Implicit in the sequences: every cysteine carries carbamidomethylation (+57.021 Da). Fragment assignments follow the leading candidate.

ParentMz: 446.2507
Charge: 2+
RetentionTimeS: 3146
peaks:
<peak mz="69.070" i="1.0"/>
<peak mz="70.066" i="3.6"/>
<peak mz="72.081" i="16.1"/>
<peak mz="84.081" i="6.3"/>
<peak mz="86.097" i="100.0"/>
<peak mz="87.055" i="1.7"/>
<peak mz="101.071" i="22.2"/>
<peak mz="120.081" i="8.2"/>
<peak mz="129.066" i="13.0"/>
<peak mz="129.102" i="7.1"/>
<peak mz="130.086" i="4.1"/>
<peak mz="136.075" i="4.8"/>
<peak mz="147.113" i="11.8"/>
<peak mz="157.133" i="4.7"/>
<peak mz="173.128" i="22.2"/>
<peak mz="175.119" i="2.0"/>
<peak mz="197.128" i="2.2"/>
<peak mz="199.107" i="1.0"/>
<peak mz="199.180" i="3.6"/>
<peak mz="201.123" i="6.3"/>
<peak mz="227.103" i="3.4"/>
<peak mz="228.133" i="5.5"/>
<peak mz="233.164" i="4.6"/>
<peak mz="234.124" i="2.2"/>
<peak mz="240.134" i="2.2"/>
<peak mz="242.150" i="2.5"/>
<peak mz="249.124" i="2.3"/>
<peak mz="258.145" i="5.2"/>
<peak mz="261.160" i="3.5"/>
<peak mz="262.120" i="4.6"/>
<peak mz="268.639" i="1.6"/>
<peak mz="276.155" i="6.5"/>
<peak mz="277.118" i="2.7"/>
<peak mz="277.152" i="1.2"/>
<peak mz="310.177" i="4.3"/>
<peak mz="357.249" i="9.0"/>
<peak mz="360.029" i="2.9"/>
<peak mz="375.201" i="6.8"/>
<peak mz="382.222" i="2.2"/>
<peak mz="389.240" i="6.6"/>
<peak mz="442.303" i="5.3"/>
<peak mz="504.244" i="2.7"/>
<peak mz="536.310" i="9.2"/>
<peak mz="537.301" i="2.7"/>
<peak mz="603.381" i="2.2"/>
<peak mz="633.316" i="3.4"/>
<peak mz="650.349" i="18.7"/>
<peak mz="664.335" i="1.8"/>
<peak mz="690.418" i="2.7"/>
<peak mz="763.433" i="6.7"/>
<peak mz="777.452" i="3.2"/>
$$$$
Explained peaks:
y1 +K: 147.113
y2 +E: 276.155
y3 +L: 389.240
y4 +F: 536.310
y5 +N: 650.349
y6 +I: 763.433
y6++: 382.222
b2 +GA: 129.066
b3 +I: 242.150
y1-H2O: 129.102
y1-NH3: 130.086
y2-H2O: 258.145
y5-NH3: 633.316
a2: 101.071
internal IN: 228.133
internal FL-CO: 233.164
internal NF-CO: 234.124
internal FL: 261.160
internal NF: 262.120
internal INF: 375.201
internal NFLE: 504.244
immonium K-NH3: 84.081
immonium L/I: 86.097
immonium N: 87.055
immonium F: 120.081
Rank 1: GAINFLEK - almost certain, 99%
Chemical formula: C41H66N10O12
Theoretical neutral mass: 890.4862 Da
Precursor mass error: +0.8 ppm
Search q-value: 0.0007
Protein match: 26S proteasome non-ATPase regulatory subunit 13 (A0A7M7QNS7)
Measured neutral mass: 890.487 Da
Order not fixed by the main ion series: G1-A2

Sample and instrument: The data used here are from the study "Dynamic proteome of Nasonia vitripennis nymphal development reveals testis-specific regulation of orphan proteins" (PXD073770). Species of origin: Nasonia vitripennis. The protein sample was treated with trypsin for digestion. These spectra were measured on Q Exactive HF.